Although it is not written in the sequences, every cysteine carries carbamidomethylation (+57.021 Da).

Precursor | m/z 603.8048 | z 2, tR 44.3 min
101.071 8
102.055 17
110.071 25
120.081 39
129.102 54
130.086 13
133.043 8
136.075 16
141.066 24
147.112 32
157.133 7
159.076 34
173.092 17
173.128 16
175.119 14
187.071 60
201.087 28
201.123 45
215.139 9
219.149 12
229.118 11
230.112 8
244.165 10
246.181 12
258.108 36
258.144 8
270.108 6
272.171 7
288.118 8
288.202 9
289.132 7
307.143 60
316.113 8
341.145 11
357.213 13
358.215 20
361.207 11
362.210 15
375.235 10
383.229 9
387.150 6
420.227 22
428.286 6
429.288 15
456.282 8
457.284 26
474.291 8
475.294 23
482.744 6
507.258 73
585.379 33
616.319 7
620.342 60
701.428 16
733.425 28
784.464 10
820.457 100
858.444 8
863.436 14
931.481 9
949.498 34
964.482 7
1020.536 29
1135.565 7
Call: ADAESLLSLCK
ID confidence: 0.99
Other possibilities: n/a
PTMs: only the fixed ones | Calculated mass: 1205.5962 Da | Precursor error: -0.9 ppm | Explained intensity: 65% | Taxon: Homo sapiens
Fragment annotation: 102.06 = E immonium, 129.10 = y1-18, 130.09 = y1-17, 133.04 = C(cam) immonium, 147.11 = y1, 159.08 = a2, 173.09 = int AE-28, 173.13 = int SL-28, 187.07 = b2, 201.09 = int AE, 201.12 = int SL, 230.11 = a3, 258.11 = b3, 270.11 = int AES-18, 288.12 = int AES, 289.13 = y2-18, 307.14 = y2, 316.11 = int DAE, 358.22 = y6-18^2, 387.15 = b4, 420.23 = y3, 507.26 = y4, 620.34 = y5, 733.43 = y6, 820.46 = y7, 931.48 = y8-18, 949.50 = y8, 1020.54 = y9, 1135.57 = y10

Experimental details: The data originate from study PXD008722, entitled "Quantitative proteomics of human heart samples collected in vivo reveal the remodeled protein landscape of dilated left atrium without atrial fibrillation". The sample comes from Homo sapiens. Recorded for this sample: material: right atrium biopsy; clinical group: mitral valve regurgitation; fraction: 12. Protein cleavage by trypsin. The mass spectrometer used was Q Exactive, with HCD as the fragmentation method.